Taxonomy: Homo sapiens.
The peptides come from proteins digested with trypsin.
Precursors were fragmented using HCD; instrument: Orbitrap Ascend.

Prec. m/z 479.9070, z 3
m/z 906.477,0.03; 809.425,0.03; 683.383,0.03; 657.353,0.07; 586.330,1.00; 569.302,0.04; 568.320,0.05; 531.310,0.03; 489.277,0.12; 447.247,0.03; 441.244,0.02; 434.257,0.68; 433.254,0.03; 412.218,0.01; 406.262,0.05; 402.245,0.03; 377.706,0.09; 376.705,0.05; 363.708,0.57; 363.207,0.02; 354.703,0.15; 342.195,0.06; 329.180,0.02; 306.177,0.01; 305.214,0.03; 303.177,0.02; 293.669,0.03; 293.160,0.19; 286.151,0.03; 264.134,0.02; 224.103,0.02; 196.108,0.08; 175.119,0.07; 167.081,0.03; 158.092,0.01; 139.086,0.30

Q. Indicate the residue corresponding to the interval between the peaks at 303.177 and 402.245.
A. The gap equals 99.068 and corresponds to valine (V), which has a residue mass of 99.068.

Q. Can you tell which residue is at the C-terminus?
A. R (arginine).

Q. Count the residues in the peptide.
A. It contains 10 residues.

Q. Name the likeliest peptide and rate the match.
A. {"[TMTpro]-EPGS[Phospho]PPSVQR": "99%"}

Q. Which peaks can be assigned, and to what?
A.
158.092: y1-NH3
175.119: y1
286.151: y2-NH3
293.669: y5++
303.177: y2
305.214: tag ion
342.195: y6++
376.705: y7-H3PO4++
402.245: y3
406.262: a1
412.218: int PSVQ
434.257: b1
447.247: prec-H3PO4+++
489.277: y4
531.310: b2
568.320: y5-H2O
569.302: y5-NH3
586.330: y5
657.353: b4-H3PO4
683.383: y6
809.425: y8-H3PO4
906.477: y9-H3PO4